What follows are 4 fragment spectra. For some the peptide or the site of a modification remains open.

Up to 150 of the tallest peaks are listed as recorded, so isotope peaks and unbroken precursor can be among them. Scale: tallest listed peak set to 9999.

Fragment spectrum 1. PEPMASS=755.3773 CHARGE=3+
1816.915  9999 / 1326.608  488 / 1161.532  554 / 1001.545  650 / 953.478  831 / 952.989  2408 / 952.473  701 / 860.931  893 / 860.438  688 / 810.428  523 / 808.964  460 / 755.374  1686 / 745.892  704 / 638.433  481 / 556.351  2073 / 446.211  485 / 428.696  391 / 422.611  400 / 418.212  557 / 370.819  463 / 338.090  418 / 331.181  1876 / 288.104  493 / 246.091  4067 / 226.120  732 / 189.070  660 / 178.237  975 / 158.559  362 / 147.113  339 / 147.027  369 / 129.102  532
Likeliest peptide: MGGLSPTGAGASHHNVMTPQLAK via the M+2 peak 0.90
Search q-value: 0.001; Protein: Bromodomain-containing protein 3-like isoform X1 (LOC113492571, A0A7E5VCA0); Residues the ladder does not order: M1-G2, T7-A9, G10-H14, N15-T18, P19-A22
Annotated peaks: 1816.915 y18; 246.091 b3; 556.351 y5; 226.120 internal-PQ; 745.892 y14++; 952.473 y19++; 860.438 y17++; 189.070 b2; 1001.545 y9; 418.212 a5; 129.102 y1-H2O; 446.211 b5; 147.113 y1

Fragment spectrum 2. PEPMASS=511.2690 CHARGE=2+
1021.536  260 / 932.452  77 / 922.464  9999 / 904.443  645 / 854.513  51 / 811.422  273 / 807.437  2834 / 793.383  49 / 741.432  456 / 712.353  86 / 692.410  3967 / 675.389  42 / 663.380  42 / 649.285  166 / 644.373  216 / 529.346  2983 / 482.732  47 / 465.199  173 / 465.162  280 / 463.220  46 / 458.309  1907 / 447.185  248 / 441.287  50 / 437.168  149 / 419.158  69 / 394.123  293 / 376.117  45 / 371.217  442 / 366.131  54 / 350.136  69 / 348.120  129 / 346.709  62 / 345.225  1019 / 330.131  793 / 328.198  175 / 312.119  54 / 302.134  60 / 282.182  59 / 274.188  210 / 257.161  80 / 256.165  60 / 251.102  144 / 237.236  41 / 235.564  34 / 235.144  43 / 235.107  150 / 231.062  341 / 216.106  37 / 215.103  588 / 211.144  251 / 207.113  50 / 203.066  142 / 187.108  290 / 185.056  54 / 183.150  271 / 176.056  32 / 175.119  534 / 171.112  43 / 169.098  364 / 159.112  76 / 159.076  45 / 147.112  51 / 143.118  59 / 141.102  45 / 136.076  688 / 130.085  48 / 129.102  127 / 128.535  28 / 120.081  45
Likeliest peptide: VN(deam)DYALAVR 0.99
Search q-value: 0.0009; Residues the ladder does not order: none
Annotated peaks: 922.464 y8; 692.410 y6; 529.346 y5; 807.437 y7; 458.309 y4; 345.225 y3; 330.131 b3; 136.076 immonium Y; 215.103 b2; 175.119 y1; 231.062 internal-N(deam)D; 394.123 internal-N(deam)DY; 187.108 a2; 465.162 internal-N(deam)DYA; 1021.536 prec; 274.188 y2; 328.198 y3-NH3; 235.107 internal-YA; 203.066 internal-N(deam)D-CO; 257.161 y2-NH3; 350.136 internal-DYA; 346.709 y6++; 302.134 a3; 256.165 internal-ALA; 143.118 internal-AV-CO; 312.119 b3-H2O; 207.113 internal-YA-CO; 441.287 y4-NH3; 463.220 internal-DYAL; 171.112 internal-AV; 675.389 y6-NH3; 216.106 b2 isotope

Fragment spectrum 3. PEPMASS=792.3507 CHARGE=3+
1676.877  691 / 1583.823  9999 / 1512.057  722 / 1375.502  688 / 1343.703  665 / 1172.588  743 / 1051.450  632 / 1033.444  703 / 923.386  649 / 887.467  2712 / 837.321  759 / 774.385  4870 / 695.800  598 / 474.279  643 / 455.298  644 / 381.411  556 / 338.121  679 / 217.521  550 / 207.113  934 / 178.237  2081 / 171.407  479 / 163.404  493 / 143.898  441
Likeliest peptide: MNGHSNGDM(ox)NGAGDIITQNQQR via the M+1 peak 0.30; or M(ox)NGHSNGDMNGAGDIITQNQQR via the M+1 peak 0.25
Annotated peaks (first sequence): 774.385 y6; 887.467 y7; 1172.588 y10

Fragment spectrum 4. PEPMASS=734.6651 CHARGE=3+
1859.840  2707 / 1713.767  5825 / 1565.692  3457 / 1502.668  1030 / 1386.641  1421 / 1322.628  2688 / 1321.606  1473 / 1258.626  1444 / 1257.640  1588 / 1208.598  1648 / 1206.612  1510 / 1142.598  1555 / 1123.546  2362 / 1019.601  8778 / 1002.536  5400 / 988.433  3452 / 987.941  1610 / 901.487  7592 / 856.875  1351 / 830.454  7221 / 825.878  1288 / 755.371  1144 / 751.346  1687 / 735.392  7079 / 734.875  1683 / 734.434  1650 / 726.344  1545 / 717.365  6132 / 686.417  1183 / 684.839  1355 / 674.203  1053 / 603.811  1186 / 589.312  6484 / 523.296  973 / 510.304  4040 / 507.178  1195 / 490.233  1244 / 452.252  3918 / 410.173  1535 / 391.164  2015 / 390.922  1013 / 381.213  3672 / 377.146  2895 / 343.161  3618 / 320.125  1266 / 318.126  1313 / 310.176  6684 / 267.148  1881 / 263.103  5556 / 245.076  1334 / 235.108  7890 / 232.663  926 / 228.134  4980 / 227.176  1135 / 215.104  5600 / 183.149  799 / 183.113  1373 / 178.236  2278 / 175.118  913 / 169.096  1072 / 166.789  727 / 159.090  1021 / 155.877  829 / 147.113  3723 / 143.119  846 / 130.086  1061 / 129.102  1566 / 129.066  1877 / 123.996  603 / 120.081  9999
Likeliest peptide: GAVDFFDEN(deam)GM(ox)TALQHAAYK 0.98
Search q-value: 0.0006; Protein: Ankyrin repeat and MYND domain-containing protein 2 (LOC113491766, A0A7E5V8W6); Residues the ladder does not order: G1-A2, D7-E8, G10-M11
Annotated peaks: 120.081 immonium F; 235.108 internal-AY; 901.487 y8; 830.454 y7; 310.176 y2; 589.312 y5; 717.365 y6; 215.104 internal-VD; 263.103 internal-DF; 1002.536 y9; 228.134 b3; 452.252 y4; 147.113 y1; 381.213 y3; 343.161 b4; 1565.692 y14; 1859.840 y16; 129.066 b2; 987.941 y17++; 129.102 y1-H2O; 1142.598 y11-CH4SO; 410.173 internal-DFF; 1206.612 y11; 1321.606 y12; 856.875 y15++; 245.076 internal-DE; 320.125 internal-M(ox)TA; 490.233 b5; 603.811 y11++; 130.086 y1-NH3

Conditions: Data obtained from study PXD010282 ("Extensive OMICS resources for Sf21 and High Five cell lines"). Species listed for the study: Spodoptera frugiperda and Trichoplusia ni. Proteins were cut into peptides with trypsin. Processing: isotope clusters collapsed and converted to charge 1; other peaks left as measured.